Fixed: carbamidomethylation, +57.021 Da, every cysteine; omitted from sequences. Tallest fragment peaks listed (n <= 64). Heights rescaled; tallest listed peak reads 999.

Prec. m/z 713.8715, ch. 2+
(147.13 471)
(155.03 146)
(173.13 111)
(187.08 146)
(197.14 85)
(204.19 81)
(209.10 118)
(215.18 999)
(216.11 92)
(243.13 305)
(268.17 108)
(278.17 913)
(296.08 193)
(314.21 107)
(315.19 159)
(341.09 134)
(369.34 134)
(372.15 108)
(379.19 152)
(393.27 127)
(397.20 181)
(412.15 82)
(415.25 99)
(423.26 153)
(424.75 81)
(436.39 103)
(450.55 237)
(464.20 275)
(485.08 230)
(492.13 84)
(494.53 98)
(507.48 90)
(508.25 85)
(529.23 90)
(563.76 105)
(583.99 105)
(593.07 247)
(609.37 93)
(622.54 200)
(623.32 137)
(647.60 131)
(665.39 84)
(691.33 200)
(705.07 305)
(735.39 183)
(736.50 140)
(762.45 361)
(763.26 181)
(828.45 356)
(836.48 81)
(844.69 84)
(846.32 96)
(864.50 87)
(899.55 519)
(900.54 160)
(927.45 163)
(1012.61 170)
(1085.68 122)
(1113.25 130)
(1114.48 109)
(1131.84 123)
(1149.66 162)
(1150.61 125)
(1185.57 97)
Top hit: Q(deam)IATLHAQVADMK
Probability correct: 99%
Modified residues: deamidation on Q1
Chemical formula: C61H103N17O20S
Monoisotopic mass: 1425.7286 Da
Precursor error: -0.1 ppm
Intensity explained: 52%
Backbone bonds with an ion: 11 of 12
Source protein: Myosin-9 (MYH9, P35579)
Protein positions: 1358-1370
Species: Homo sapiens
Measured neutral mass: 1425.728 Da
Order not shown by the fragments: Q1-I2
Assigned peaks:
| m/z | ion |
|---|---|
| 147.13 | y1 |
| 215.18 | a2 |
| 243.13 | b2 |
| 278.17 | y2 |
| 296.08 | b3-H2O |
| 314.21 | b3 |
| 393.27 | y3 |
| 397.20 | b4-H2O |
| 415.25 | b4 |
| 464.20 | y4 |
| 665.39 | b6 |
| 691.33 | y6 |
| 705.07 | p-H2O^2 |
| 762.45 | y7 |
| 763.26 | y7 M+1 |
| 836.48 | a8 |
| 864.50 | b8 |
| 899.55 | y8 |
| 900.54 | y8 M+1 |
| 1012.61 | y9 |
| 1149.66 | b11 |
| 1150.61 | b11 M+1 |

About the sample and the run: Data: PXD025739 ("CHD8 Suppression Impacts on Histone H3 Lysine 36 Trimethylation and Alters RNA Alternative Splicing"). The origin of the sample is Homo sapiens. Experimental condition: strain: iPSC-derived neural progenitor line GM8330-8; material: nuclear fraction; treatment: CHD8 immunoprecipitation (antibody NB100-60418, C-terminal); extract: co-immunoprecipitate, in-gel trypsin digest. Proteins were proteolysed with trypsin. Acquired on Orbitrap Fusion with HCD. The fragment scans are low resolution (about ±0.5 m/z).